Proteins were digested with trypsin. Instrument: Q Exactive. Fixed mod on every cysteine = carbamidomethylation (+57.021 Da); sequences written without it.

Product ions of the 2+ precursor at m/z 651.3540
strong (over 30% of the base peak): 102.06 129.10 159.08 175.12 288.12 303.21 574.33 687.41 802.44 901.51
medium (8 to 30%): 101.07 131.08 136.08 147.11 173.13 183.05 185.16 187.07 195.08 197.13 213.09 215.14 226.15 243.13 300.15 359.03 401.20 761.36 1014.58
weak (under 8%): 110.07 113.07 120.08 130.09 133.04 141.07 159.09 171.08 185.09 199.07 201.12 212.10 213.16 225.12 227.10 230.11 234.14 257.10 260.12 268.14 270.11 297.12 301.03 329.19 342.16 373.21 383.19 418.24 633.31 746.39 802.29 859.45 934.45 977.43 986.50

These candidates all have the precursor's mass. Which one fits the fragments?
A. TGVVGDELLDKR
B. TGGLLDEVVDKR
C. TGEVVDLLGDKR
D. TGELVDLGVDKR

Answer: D
Looking at matched b and y ions, we get 4 for A, 6 for B, 6 for C and 11 for D.

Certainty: 99%
Identified fragments: y1 +R 175.12, y2 +K 303.21, y3 +D 418.24, y5 +GV 574.33, y6 +L 687.41, y7 +D 802.44, y8 +V 901.51, y9 +L 1014.58, b2 +TG 159.08, b3 +E 288.12, b4 +L 401.20, b2-H2O 141.07, b3-H2O 270.11, b4-H2O 383.19, a2 131.08, a3 260.12, a4 373.21, int(LV-CO) 185.16, int(GE) 187.07, int(LV) 213.16, int(EL-CO) 215.14, int(EL-H2O) 225.12, int(EL) 243.13, int(GEL) 300.15, immonium E 102.06